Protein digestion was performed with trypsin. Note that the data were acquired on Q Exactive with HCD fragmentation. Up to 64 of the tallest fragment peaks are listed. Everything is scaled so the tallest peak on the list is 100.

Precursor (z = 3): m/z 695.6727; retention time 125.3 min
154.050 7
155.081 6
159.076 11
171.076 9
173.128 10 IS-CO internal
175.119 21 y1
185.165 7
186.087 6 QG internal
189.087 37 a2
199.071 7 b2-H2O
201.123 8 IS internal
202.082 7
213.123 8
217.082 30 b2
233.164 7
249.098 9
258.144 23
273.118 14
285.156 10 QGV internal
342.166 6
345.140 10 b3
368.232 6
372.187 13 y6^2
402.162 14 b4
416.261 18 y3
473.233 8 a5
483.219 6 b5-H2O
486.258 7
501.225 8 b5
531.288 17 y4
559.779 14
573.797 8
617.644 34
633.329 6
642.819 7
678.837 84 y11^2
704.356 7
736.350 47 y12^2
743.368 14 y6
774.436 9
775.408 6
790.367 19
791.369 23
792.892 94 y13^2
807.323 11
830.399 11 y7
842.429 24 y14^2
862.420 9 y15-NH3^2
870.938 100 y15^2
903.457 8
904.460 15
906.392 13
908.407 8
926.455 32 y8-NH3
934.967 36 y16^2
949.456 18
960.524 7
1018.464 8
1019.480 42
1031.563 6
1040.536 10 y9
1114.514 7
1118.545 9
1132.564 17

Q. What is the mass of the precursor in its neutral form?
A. 2083.996 Da, i.e. (m/z − 1.00728) × 3.

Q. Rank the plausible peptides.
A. SEQGVLDC(cam)RPISPDDLQR
Estimated confidence: 0.99
Probably mixed in: SAVIDLGDAGDVTR, 2+, precursor 694.85. Ions: 159.08 (b2); 258.14 (b3); 486.26 (b5); 790.37 (y8); 903.46 (y9)